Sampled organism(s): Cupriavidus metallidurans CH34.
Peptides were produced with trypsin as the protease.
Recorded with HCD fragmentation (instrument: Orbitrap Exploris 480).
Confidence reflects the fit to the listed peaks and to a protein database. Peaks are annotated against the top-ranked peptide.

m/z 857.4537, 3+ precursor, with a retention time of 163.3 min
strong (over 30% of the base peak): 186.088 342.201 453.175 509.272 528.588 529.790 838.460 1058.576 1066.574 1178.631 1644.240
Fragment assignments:
1058.58: y10
529.79: y10^2
838.46: b9
1066.57: b11
342.20: LLD internal
Putative peptide: AGATPDLVLLDIWM[Oxidation]PDTDGVTLLK [0.60]
Precursor neutral mass: 2569.339 Da